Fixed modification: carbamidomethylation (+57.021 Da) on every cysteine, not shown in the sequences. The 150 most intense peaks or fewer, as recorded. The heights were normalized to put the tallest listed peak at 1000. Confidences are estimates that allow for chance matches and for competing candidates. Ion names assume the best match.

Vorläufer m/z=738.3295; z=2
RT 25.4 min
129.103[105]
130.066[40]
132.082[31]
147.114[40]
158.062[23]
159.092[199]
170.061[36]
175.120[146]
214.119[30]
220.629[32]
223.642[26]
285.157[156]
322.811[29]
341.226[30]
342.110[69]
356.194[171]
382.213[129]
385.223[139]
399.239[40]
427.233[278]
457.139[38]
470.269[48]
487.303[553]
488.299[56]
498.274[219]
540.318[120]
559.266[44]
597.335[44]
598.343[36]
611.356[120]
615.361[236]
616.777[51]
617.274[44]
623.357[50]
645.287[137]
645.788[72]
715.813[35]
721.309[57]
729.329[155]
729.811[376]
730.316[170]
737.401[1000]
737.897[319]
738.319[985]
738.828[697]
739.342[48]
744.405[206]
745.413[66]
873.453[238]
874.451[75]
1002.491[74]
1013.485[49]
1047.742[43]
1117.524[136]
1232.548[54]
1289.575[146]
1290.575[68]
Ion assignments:
175.120 → y1 +R
487.303 → y4 +PSK
615.361 → y5 +Q
744.405 → y6 +E
873.453 → y7 +E
1002.491 → y8 +E
1117.524 → y9 +D
559.266 → y9^2
1232.548 → y10 +D
616.777 → y10^2
1289.575 → y11 +G
645.287 → y11^2
729.329 → prec-H2O^2
729.811 → prec-NH3^2
159.092 → W immonium
617.274 → y10^2 iso1
645.788 → y11^2 iso1
730.316 → prec-NH3^2 iso1
745.413 → y6 iso1
874.451 → y7 iso1
1290.575 → y11 iso1
Ranked matches:
- WGDDEEEQPSKR (99%)
Modifications: none
Theoretical neutral mass: 1474.6325 Da
Bond coverage: 9 of 11
Taxon: Homo sapiens
Neutral mass: 1474.644 Da

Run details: Species sampled: Homo sapiens. Fragmentation was carried out by HCD.